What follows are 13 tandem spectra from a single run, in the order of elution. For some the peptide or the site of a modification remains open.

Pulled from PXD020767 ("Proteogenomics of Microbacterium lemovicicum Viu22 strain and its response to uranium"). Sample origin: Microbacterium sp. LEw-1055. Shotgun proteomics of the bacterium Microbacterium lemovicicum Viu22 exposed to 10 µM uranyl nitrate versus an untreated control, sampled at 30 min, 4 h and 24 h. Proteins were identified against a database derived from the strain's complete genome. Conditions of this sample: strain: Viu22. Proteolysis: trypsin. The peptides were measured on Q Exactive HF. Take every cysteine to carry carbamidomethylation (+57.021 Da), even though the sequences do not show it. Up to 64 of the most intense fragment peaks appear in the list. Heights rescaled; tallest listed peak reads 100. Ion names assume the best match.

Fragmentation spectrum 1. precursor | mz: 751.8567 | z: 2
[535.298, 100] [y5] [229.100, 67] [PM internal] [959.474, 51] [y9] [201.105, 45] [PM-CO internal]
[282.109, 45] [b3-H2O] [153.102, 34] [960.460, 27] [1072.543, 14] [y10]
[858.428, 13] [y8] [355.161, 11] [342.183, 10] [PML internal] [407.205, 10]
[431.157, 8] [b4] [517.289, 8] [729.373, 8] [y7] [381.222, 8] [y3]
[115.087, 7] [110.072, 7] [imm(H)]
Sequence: DSPMLTEGHPGPHK
Probability: 0.90
Molecular formula: C64H99N19O21S; Calculated monoisotopic mass: 1501.6984 Da; Error: +0.3 ppm; Bonds covered: 6 of 13; Measured neutral mass: 1501.699 Da

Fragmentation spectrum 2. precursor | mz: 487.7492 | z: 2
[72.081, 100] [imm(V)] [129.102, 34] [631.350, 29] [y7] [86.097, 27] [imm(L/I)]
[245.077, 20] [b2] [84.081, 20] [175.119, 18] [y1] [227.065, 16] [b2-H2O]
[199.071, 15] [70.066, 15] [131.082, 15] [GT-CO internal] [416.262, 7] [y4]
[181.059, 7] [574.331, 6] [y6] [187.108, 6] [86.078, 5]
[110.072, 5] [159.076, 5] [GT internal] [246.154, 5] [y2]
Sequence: EDVGGTGLAR
Probability: 0.99
Molecular formula: C39H67N13O16; Calculated monoisotopic mass: 973.4829 Da; Error: +1.0 ppm; Bonds covered: 6 of 9; Measured neutral mass: 973.484 Da

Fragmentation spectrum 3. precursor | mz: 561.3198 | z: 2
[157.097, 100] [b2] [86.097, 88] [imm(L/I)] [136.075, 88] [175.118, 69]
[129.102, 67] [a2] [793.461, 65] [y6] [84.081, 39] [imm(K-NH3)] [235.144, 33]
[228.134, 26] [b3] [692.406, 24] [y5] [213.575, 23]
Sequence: VGATTFELRK
Probability: 0.90
Molecular formula: C50H84N14O15; Calculated monoisotopic mass: 1120.6241 Da; Error: +0.9 ppm; Bonds covered: 4 of 9; Measured neutral mass: 1120.625 Da

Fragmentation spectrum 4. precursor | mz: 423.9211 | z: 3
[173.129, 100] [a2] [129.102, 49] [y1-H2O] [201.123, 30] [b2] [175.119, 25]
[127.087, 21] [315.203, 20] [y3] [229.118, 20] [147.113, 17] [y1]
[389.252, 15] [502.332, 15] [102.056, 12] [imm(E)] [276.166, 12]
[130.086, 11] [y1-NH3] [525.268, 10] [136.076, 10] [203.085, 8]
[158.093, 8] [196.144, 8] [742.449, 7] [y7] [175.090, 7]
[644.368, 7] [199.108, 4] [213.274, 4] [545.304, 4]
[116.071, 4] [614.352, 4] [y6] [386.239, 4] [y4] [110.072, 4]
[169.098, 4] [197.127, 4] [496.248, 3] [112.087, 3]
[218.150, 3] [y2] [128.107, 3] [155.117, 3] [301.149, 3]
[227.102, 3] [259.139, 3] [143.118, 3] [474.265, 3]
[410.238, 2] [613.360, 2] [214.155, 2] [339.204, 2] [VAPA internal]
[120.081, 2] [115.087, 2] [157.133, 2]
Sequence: SLVEVKEVAPAK
Probability: 0.90
Molecular formula: C57H100N14O18; Calculated monoisotopic mass: 1268.7340 Da; Error: +5.9 ppm; Bonds covered: 7 of 11; Measured neutral mass: 1268.741 Da

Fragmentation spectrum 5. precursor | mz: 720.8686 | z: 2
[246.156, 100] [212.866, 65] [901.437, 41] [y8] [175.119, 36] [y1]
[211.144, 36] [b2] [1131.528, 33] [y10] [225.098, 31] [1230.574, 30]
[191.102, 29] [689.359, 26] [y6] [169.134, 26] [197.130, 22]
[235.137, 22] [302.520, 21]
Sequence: LPVTEPDQVSAER
Probability: 0.90
Molecular formula: C61H101N17O23; Calculated monoisotopic mass: 1439.7256 Da; Error: -2.1 ppm; Bonds covered: 5 of 12; Measured neutral mass: 1439.723 Da

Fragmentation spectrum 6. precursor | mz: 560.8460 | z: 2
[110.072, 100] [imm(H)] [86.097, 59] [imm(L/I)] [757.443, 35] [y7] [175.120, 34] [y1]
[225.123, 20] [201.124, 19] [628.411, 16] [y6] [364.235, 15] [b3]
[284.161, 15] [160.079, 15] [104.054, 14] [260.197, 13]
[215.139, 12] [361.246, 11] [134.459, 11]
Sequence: LLHEVIAAVR
Probability: 0.90
Molecular formula: C51H89N15O13; Calculated monoisotopic mass: 1119.6764 Da; Error: +0.9 ppm; Bonds covered: 3 of 9; Measured neutral mass: 1119.677 Da

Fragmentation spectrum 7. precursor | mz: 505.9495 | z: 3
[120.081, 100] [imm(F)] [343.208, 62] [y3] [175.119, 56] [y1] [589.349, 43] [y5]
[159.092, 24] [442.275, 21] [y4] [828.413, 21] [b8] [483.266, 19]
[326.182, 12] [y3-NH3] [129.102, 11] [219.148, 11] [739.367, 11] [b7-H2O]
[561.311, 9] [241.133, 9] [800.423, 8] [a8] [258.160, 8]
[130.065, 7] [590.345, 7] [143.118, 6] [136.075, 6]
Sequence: ELDRVSGAVFVPAR
Probability: 0.90
Molecular formula: C67H110N20O20; Calculated monoisotopic mass: 1514.8205 Da; Error: +4.0 ppm; Bonds covered: 5 of 13; Measured neutral mass: 1514.827 Da

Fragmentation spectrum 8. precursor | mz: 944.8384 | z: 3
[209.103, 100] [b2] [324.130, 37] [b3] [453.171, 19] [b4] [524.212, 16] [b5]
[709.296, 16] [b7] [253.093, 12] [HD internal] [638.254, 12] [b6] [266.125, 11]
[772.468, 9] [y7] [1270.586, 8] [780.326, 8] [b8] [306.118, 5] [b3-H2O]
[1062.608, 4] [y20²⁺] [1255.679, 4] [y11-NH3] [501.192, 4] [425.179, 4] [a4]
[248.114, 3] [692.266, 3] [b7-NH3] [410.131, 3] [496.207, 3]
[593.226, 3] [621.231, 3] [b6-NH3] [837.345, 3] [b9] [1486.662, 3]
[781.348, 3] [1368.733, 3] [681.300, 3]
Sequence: AHDEANAAGIGDLVLINETRPLSATKR
Probability: 0.90
Molecular formula: C120H202N38O41; Calculated monoisotopic mass: 2831.4890 Da; Error: +1.6 ppm; Bonds covered: 9 of 26; Measured neutral mass: 2831.493 Da

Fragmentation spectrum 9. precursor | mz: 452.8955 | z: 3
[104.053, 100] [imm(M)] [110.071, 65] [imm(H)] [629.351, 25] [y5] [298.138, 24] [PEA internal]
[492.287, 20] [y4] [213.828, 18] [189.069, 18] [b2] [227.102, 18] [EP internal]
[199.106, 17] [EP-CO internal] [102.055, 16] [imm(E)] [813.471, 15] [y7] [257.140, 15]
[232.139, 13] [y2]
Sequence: MGEPEALHFLGR
Probability: 0.90
Molecular formula: C60H93N17O17S; Calculated monoisotopic mass: 1355.6656 Da; Error: -0.7 ppm; Bonds covered: 5 of 11; Measured neutral mass: 1355.665 Da

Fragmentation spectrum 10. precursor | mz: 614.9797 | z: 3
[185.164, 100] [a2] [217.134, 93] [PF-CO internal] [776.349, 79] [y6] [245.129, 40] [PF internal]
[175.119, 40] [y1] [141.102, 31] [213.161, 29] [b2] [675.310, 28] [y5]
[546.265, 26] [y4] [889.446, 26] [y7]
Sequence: LVEEAPAPFLTEEQNR
Probability: 0.90
Molecular formula: C81H127N21O28; Calculated monoisotopic mass: 1841.9159 Da; Error: +0.7 ppm; Bonds covered: 6 of 15; Measured neutral mass: 1841.917 Da

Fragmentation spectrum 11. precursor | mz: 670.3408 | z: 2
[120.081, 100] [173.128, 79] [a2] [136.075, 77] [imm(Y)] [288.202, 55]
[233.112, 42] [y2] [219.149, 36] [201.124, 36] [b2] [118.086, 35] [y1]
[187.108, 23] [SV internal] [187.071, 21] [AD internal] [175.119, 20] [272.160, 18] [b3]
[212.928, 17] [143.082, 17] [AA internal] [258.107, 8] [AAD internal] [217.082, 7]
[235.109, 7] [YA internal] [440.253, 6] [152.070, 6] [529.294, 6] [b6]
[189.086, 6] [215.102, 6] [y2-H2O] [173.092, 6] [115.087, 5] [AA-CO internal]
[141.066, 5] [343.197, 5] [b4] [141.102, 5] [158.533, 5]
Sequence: TVAASVVSSYAADV
Probability: 0.90
Molecular formula: C58H94N14O22; Calculated monoisotopic mass: 1338.6667 Da; Error: +0.3 ppm; Bonds covered: 6 of 13; Measured neutral mass: 1338.667 Da

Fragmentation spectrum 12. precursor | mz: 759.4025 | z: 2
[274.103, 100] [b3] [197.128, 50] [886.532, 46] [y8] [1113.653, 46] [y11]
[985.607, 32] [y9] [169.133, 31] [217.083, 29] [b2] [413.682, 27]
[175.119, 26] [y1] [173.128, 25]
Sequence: TDGMGAVTDVGILLR
Probability: 0.90
Molecular formula: C64H112N18O22S; Calculated monoisotopic mass: 1516.7919 Da; Error: -1.0 ppm; Bonds covered: 6 of 14; Measured neutral mass: 1516.790 Da

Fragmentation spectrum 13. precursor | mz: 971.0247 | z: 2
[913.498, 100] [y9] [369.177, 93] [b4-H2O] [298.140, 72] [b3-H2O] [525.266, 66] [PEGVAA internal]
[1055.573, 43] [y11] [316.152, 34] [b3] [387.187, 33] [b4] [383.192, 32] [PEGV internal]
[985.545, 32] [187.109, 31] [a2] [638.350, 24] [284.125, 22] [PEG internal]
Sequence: DVTAICLLAAPEGVAAIEK
Probability: 0.60
Measured neutral mass: 1940.035 Da